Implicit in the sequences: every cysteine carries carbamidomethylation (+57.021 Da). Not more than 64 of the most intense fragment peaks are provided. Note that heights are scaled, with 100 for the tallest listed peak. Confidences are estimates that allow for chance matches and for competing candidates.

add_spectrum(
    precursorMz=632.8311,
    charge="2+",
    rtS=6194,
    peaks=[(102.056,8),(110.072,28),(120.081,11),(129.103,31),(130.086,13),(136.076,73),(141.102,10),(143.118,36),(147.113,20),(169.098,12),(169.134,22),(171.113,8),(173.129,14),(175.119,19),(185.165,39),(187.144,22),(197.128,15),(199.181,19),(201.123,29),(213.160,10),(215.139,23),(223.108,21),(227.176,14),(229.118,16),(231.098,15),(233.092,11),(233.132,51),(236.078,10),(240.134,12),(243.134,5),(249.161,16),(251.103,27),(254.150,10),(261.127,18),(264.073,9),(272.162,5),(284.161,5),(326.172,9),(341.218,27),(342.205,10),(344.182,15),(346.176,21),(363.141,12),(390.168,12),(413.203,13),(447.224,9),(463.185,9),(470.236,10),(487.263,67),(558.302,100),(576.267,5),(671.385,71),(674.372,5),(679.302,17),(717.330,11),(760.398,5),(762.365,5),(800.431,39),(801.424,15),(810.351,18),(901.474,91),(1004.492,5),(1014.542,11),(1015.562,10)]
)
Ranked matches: {"YSITEIAPTNR": "firm"}
Chemical formula: C55H89N15O19; Error: +1.4 ppm; Matched intensity: 56%; Backbone bonds with an ion: 7 of 10; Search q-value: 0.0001; Residues the ladder does not order: Y1-S2, P8-N10
Peaks accounted for:
imm E: 102.056
imm Y: 136.076
int. AP-CO: 141.102
int. AP: 169.098
int. SI-CO: 173.129
y1: 175.119
int. IT-CO: 187.144
int. IT-H2O: 197.128
int. SI: 201.123
int. IT: 215.139
a2: 223.108
int. TE: 231.098
b2-H2O: 233.092
int. EI: 243.134
b2: 251.103
int. ITE-H2O: 326.172
int. ITE: 344.182
b3-H2O: 346.176
b4-H2O: 447.224
y4-NH3: 470.236
y4: 487.263
y5: 558.302
b5-H2O: 576.267
y6: 671.385
y7: 800.431
y8: 901.474

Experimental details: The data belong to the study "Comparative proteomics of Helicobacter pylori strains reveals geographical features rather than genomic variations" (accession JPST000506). Experimental condition: organism: Helicobacter pylori. The digestion used trypsin.